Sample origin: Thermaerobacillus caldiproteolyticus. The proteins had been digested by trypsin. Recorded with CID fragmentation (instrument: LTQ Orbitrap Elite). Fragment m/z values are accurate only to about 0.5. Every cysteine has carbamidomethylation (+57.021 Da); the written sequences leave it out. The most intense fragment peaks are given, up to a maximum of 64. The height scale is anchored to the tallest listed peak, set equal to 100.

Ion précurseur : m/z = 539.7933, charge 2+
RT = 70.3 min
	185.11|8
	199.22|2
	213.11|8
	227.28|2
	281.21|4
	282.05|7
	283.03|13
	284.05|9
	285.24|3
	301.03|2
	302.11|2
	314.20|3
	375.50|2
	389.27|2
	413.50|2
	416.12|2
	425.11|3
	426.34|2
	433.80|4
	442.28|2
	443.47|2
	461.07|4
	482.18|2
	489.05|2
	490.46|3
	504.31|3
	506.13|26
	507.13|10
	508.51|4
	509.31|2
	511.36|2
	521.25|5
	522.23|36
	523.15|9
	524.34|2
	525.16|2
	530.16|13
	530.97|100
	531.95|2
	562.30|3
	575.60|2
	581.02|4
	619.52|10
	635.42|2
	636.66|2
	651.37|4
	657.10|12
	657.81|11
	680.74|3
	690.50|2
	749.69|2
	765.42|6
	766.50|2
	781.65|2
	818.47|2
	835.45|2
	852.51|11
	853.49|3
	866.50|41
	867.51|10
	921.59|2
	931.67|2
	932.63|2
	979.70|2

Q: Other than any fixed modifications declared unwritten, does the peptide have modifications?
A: The answer is no.

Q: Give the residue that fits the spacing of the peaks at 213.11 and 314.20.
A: They sit 101.09 apart, and that matches threonine (T) (residue mass 101.05).

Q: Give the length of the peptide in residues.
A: A total of 9 residues.

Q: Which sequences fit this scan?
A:
  VLTNFDLEK, 99%

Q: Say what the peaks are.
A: {"a2": 185.11, "b2": 213.11, "b3": 314.20, "y7²⁺": 433.80, "y8²⁺": 490.46, "y4": 504.31, "p-H2O²⁺": 530.97, "y5": 651.37, "y6": 765.42, "y6 isotope": 766.50, "y7": 866.50, "y7 isotope": 867.51}

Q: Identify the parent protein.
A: Beta-ketoacyl-[acyl-carrier-protein] synthase III (fabH, A0A7V9Z6G1), residues 16 to 24.

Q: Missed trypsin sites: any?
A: Missed cleavages: none.

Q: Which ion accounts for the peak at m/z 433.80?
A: The signal at m/z 433.80 corresponds to y7²⁺, namely the last 7 residues (TNFDLEK), charge 2+.